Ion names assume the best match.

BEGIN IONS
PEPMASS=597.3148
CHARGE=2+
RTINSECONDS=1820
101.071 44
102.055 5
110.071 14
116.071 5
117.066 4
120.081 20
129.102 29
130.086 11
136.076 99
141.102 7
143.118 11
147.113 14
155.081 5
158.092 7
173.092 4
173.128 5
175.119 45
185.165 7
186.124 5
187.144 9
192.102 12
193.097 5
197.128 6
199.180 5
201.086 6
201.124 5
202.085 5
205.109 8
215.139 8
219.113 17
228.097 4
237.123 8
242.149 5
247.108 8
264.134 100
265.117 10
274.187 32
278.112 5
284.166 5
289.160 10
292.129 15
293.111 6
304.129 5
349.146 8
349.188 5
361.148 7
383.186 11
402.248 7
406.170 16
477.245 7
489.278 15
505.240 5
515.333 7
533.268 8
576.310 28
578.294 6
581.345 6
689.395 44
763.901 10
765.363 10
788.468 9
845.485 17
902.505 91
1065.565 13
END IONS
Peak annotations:
a1+	101.071
Imm-Y	136.076
y1-NH3+	158.092
internal LS-CO	173.128
y1+	175.119
internal LS	201.124
a2+	264.134
y2+	274.187
internal YGG	278.112
b2+	292.129
b3+	349.146
b4+	406.170
a5+	477.245
y5+	489.278
b5+	505.240
y6+	576.310
y7+	689.395
y8+	788.468
y9+	845.485
y10+	902.505
y11+	1065.565
Best candidate: [Carbamidomethyl]-AYGGVLSGSAVR
Match confidence: 0.85
Alternative assignments: none in contention
PTMs: carbamidomethylation on the N-terminus; Theoretical neutral mass: 1192.6200 Da; Precursor error: -4.2 ppm; Explained intensity: 63%; Bonds covered: 9 of 11; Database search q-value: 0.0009; Observed mass: 1192.615 Da; Stretches of unproven order: G8-A10

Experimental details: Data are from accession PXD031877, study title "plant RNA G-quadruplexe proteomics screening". Sample: Arabidopsis thaliana. Sample conditions: material: 7-day-old seedling lysate. Proteins were digested with trypsin. Instrument of acquisition: Q Exactive HF-X.